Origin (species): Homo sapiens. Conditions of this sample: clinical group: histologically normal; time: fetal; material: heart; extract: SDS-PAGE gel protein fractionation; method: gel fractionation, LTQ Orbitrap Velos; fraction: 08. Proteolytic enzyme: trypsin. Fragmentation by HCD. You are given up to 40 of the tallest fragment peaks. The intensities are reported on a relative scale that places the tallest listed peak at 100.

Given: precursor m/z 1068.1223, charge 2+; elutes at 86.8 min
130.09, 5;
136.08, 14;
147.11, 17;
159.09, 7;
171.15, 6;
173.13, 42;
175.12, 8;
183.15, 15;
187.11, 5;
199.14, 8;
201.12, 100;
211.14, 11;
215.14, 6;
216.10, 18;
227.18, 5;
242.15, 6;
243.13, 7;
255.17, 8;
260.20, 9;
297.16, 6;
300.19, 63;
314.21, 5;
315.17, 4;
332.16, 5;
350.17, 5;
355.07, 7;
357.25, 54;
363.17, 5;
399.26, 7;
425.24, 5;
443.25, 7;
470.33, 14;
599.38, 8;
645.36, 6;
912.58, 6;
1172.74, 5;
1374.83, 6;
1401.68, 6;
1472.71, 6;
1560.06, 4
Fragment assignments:
- 147.11: y(1)
- 260.20: y(2)
- 357.25: y(3)
- 470.33: y(4)
- 599.38: y(5)
- 912.58: y(8)
- 1172.74: y(10)
- 1374.83: y(12)
- 201.12: b(2)
- 300.19: b(3)
- 399.26: b(4)
- 130.09: y(1)-NH3
- 173.13: a(2)
- 171.15: int VV-CO
- 183.15: int IP-CO
- 187.11: int VS
- 199.14: int VV
- 211.14: int IP
- 215.14: int IE-CO
- 216.10: int SQ
- 227.18: int LI
- 243.13: int IE
- 297.16: int VSQ-H2O
- 314.21: int LSL
- 315.17: int VSQ
- 332.16: int FTT-H2O
- 350.17: int FTT
- 363.17: int SQF
- 443.25: int SLIE
Top hit: SLVVSQFTTFLSLIEIPLK 0.99
Mods: none; Monoisotopic mass: 2134.2289 Da; Precursor error: +0.5 ppm; Cleavages seen: 11 of 18; Protein: Helicase-like transcription factor (HLTF, Q14527); Residues: 854-872; Precursor neutral mass: 2134.230 Da; Order taken from the database: S1-L2, S5-F7, F10-L11, S12-I14